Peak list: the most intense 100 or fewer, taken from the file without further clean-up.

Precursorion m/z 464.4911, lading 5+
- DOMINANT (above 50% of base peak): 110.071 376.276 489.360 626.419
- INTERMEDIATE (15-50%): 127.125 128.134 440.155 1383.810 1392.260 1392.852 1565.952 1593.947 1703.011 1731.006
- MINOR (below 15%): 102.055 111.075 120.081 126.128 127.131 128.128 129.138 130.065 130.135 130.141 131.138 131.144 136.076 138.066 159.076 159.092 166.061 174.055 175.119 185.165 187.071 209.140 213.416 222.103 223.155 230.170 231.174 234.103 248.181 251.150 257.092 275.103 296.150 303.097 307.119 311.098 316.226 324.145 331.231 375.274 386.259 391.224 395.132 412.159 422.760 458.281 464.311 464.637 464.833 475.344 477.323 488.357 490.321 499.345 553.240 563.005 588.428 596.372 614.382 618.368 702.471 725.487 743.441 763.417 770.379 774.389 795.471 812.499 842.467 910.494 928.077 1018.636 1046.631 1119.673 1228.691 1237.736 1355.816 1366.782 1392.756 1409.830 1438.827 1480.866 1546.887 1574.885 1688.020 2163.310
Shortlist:
* [+229.1629]-LDRNNPSK[+229.1629]PLHVIK[+229.1629] (0.99)
Modifications: a TMT 6/10/11-plex tag on the N-terminus, a TMT 6/10/11-plex tag on K8 and a TMT 6/10/11-plex tag on K14
Formula: C96[13C]12H183N26[15N]3O26
Theoretical neutral mass: 2317.4203 Da
Precursor mass error: -0.5 ppm
Intensity explained: 64%
Backbone bonds with an ion: 9 of 13
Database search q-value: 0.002
Organism: Homo sapiens
Observed mass: 2317.419 Da
Peptide ends: one end was not made by the enzyme
Residues the ladder does not order: L1-D2, P6-K8
Ion assignments:
ion	m/z
Imm-H	110.07
Imm-H iso1	111.08
reporter	126.13
reporter	127.13
reporter	127.13
reporter	128.13
reporter	128.13
reporter	129.14
reporter	130.14
reporter	130.14
reporter	131.14
reporter	131.14
internal-LH-CO	223.16
whole tag	230.17
whole tag iso1	231.17
internal-LH	251.15
y1	376.28
b2	458.28
y2	489.36
y3	588.43
b3-H2O	596.37
b3	614.38
y4	725.49
b5	842.47
a8	1355.82
b8-NH3	1366.78
b8	1383.81
b9	1480.87
a10	1565.95
b10	1593.95
y11-NH3	1688.02
a11	1703.01
b11	1731.01

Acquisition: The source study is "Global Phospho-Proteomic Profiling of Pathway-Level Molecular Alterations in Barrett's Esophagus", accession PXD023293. Sample source (organism): Homo sapiens. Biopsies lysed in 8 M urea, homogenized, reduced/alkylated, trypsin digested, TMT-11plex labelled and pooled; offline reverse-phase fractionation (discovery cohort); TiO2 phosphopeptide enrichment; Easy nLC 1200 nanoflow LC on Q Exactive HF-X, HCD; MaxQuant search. Experimental condition: material: esophageal biopsy; multiplexed: Barrett's esophagus, paired adjacent normal and non-Barrett's control biopsies. Enzymatic digestion was performed using trypsin. Spectra were acquired on Q Exactive HF-X. Charge deconvolution was applied to those fragments whose charge was readable.